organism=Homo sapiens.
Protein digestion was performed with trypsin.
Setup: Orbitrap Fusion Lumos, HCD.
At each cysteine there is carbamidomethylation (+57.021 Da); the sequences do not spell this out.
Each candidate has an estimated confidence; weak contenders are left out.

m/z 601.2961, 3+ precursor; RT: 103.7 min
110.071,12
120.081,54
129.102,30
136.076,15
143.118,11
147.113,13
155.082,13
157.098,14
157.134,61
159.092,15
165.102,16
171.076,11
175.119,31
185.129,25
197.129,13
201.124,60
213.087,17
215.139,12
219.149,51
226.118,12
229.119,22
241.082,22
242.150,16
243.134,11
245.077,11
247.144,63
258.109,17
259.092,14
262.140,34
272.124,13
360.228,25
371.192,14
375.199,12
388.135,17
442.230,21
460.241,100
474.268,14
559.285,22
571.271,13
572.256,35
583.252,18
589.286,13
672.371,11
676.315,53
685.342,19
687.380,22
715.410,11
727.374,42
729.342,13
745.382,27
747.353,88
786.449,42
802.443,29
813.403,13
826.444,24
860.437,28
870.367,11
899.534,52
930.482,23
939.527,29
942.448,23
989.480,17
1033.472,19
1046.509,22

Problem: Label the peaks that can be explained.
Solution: 147.113 y1, 262.140 y2, 460.241 y4, 589.286 y5, 676.315 y6, 747.353 y7, 860.437 y8, 989.480 y9, 185.129 b2, 572.256 b5, 685.342 b6, 813.403 b7, 942.448 b8, 129.102 y1-H2O, 442.230 y4-H2O, 571.271 y5-H2O, 729.342 y7-H2O, 157.134 a2, 371.192 int. ELQ, 388.135 int. EEE

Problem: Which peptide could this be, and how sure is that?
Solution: AIEEELQEIASEPTN(+0.98)K
Estimated confidence: almost certain
Other candidates: nothing close

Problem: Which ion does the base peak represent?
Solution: The peak at m/z 460.241 belongs to y4, i.e. the last 4 residues (PTNK), charge 1+.

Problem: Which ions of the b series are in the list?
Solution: b2, b5, b6, b7 and b8.